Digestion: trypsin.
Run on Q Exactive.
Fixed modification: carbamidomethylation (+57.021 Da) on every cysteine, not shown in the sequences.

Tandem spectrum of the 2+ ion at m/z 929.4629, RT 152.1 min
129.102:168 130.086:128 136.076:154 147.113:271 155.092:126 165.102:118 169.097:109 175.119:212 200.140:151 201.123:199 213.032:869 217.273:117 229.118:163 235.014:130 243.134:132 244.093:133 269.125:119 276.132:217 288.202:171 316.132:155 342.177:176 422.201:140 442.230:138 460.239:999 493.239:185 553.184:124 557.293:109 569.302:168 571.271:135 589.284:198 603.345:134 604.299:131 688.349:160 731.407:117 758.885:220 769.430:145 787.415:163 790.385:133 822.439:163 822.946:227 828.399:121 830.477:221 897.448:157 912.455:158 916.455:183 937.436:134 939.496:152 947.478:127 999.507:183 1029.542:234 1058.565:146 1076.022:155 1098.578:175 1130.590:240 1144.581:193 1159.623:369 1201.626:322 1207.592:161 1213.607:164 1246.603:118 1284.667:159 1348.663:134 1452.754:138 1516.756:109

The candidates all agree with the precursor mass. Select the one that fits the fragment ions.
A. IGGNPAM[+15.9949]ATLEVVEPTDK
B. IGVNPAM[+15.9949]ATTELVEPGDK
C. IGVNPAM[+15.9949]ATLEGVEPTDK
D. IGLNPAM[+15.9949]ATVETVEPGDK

Choice A (IGGNPAM[+15.9949]ATLEVVEPTDK).

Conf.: 99%
Ion assignments:
- y1-H2O, 129.102
- y1-NH3, 130.086
- y1, 147.113
- a3, 200.140
- int GNP, 269.125
- int PAM[+15.9949], 316.132
- b4, 342.177
- b5-NH3, 422.201
- y4-H2O, 442.230
- y4, 460.239
- b6-NH3, 493.239
- y5-H2O, 571.271
- y5, 589.284
- y6, 688.349
- y14++, 758.885
- y7, 787.415
- y8, 916.455
- y9, 1029.542
- y10, 1130.590
- y11, 1201.626
- y12-CH4SO, 1284.667
- y12, 1348.663
- y14-CH4SO, 1452.754
- y14, 1516.756